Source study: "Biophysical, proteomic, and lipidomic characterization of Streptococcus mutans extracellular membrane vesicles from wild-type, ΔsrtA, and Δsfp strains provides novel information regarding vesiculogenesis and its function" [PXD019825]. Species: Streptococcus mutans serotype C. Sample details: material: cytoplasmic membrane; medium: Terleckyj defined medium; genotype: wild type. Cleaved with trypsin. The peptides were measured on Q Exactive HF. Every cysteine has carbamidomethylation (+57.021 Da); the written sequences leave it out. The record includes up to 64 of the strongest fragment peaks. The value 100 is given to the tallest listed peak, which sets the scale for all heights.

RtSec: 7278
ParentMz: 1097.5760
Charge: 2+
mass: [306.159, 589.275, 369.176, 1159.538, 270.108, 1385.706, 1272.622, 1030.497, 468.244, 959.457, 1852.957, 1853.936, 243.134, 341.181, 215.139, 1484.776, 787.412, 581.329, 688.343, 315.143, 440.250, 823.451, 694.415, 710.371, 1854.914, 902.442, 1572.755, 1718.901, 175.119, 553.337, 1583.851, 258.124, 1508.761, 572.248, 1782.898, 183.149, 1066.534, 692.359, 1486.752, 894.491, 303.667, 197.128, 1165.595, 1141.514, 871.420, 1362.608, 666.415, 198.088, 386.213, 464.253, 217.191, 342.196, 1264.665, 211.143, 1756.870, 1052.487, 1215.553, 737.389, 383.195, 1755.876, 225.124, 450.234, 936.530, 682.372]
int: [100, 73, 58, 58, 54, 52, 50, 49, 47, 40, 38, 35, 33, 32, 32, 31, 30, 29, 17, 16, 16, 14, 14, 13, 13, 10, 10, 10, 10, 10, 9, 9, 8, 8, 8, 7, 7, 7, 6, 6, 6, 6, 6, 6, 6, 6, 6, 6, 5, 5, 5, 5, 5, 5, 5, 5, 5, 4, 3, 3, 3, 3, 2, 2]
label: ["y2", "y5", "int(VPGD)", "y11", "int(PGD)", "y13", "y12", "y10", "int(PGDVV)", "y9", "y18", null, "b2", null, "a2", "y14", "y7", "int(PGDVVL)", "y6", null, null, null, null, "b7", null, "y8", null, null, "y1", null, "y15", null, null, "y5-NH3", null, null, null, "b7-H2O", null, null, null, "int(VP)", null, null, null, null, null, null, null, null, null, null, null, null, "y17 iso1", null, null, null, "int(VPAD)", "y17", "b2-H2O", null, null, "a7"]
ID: ELVPGDVVLLEAGDVVPADMR
Assignment confidence: 99%
Modifications: none; Calculated monoisotopic mass: 2193.1351 Da; Precursor mass error: +1.1 ppm; Explained intensity: 74%; Backbone bonds with an ion: 16 of 20; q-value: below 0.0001; Species: Streptococcus mutans; Neutral mass: 2193.137 Da; Residues the ladder does not order: E1-L2, G5-D6, P17-D19